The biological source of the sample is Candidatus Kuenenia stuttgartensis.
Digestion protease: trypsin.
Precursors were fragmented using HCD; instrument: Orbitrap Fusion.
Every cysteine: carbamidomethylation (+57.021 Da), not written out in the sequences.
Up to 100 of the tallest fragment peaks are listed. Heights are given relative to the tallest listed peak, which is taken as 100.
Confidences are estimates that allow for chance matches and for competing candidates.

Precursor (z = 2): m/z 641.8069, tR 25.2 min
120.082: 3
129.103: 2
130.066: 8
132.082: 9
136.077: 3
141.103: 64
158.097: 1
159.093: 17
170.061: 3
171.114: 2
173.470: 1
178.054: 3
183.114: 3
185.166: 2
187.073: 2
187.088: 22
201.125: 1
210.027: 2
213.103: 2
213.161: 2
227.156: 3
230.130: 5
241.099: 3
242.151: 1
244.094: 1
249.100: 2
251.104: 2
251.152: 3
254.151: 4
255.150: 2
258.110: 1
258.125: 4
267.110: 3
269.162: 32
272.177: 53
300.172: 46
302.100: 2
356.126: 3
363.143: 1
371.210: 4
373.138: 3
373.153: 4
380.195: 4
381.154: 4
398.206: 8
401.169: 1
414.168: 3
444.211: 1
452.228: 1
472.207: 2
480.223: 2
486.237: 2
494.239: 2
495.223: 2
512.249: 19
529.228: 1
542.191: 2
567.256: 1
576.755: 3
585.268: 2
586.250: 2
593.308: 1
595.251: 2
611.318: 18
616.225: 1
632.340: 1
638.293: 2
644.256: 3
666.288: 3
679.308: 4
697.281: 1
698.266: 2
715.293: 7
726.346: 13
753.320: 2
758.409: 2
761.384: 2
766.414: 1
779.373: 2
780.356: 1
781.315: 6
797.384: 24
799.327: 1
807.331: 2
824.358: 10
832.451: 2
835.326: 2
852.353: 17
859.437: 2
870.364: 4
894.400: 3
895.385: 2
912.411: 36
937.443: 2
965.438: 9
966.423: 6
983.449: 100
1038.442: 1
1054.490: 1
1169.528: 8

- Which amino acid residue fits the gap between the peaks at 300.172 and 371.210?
  With a residue mass of 71.037, alanine (A) matches the gap of 71.038.

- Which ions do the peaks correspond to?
    269.16 y2
  398.21 y3
  512.25 y4
  611.32 y5
  726.35 y6
  797.38 y7
  912.41 y8
  983.45 y9
  1169.53 y10
  585.27 y10^2
  300.17 b2
  371.21 b3
  486.24 b4
  251.15 y2-18
  380.20 y3-18
  494.24 y4-18
  495.22 y4-17
  593.31 y5-18
  779.37 y7-18
  780.36 y7-17
  894.40 y8-18
  895.39 y8-17
  965.44 y9-18
  966.42 y9-17
  576.76 y10-17^2
  567.26 b10-18^2
  272.18 a2
  187.07 AD internal
  230.13 WA-28 internal
  244.09 NE internal
  249.10 EH-18 internal
  258.11 ADA internal
  258.13 WA internal
  267.11 EH internal
  302.10 DAD internal
  363.14 NEH-18 internal
  373.14 ADAD internal
  373.15 WAD internal
  381.15 NEH internal
  401.17 DADV internal
  480.22 VNEH internal
  159.09 imm. W

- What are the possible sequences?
  LWADADVNEHL, near certain

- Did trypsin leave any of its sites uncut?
  No, none.